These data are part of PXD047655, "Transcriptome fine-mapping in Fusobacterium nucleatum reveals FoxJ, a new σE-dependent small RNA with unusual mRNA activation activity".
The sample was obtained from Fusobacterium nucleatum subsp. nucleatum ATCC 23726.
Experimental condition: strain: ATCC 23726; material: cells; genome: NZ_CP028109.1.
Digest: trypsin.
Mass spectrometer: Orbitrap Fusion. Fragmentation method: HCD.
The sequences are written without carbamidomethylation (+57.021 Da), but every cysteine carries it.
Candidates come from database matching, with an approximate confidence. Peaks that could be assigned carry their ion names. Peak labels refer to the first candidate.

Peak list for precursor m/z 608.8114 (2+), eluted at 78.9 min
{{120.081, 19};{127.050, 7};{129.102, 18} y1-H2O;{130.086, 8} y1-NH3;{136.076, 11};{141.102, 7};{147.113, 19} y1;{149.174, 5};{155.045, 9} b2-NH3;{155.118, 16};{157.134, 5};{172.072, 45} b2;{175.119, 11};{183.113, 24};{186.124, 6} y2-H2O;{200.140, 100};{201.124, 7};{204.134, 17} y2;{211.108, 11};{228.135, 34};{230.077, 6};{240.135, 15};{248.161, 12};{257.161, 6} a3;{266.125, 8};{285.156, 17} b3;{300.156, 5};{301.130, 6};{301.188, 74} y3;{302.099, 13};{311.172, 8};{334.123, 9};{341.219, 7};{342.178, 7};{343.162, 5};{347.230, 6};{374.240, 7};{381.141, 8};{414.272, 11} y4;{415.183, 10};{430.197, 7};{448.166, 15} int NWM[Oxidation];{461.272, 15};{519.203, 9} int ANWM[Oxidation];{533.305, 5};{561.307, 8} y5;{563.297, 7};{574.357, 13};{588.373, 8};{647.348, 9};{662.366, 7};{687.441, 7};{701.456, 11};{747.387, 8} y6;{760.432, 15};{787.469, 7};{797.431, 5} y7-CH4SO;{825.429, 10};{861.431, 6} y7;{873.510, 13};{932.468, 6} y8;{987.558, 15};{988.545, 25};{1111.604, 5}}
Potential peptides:
#1 GNLANWM[Oxidation]IPGK: 99%
Chemical formula: C54H85N15O15S | Error: +1.0 ppm | Matched intensity: 33% | From protein: 3-oxoacid CoA-transferase, B subunit (dxnH2, D5RCS1) | Species: Fusobacterium nucleatum | Measured neutral mass: 1215.608 Da | Stretches of unproven order: G1-N2
Apparently also in the isolation window: NLDGEILNVTK/2 at m/z 608.33, with b2 at 228.135, y2 at 248.161, b3 at 343.162, y3 at 347.230, y4 at 461.272, y5 at 574.357, y6 at 687.441, y8 at 873.510